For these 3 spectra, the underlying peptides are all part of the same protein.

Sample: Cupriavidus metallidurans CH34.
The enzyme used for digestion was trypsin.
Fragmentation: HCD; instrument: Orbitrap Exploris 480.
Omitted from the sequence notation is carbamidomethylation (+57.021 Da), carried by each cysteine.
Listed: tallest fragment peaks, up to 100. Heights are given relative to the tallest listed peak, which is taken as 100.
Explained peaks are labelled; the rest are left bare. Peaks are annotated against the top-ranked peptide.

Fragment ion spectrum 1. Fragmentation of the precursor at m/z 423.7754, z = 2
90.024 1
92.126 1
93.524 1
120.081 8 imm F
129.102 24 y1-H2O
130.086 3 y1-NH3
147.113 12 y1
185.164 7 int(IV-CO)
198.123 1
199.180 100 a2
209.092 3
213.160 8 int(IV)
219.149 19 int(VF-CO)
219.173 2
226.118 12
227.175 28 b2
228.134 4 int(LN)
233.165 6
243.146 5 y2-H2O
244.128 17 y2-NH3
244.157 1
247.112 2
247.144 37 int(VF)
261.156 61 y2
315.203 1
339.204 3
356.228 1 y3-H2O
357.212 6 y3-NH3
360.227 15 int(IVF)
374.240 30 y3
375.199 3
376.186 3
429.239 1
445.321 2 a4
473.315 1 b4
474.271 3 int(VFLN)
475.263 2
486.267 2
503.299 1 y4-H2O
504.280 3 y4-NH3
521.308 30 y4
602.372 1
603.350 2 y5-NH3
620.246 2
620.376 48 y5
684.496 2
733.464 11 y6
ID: IIVFLNK
Chance of being right: 0.99

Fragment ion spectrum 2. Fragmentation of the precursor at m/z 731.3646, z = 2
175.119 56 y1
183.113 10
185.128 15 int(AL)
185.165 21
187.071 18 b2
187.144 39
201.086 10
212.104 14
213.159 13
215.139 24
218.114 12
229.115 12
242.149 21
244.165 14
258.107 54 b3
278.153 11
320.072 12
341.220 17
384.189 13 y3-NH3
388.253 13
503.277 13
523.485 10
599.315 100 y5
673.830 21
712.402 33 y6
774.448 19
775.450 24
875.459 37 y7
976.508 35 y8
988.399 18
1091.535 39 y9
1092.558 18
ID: ADALDTYIPTPER
Chance of being right: 0.99

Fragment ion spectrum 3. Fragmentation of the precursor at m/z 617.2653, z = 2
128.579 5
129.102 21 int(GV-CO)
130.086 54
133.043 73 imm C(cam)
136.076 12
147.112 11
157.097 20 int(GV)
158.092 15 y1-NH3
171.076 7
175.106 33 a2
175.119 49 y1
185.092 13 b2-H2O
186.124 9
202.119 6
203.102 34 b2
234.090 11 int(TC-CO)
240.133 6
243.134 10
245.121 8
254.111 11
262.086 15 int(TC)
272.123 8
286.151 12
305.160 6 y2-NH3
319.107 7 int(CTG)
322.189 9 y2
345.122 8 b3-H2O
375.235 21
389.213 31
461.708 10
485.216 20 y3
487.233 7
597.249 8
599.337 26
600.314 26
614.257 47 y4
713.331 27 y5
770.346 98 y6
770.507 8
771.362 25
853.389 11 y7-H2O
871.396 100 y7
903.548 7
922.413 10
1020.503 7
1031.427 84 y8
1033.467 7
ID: TTCTGVEM(+31.99)FR
Chance of being right: 0.90

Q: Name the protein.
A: Elongation factor Tu (tuf1, Q1LI13).

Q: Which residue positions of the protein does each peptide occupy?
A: IIVFLNK (131-137), ADALDTYIPTPER (195-207), TTCTGVEMFR (256-265).

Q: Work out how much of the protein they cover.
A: Coverage: 30 of 396 residues, 8%.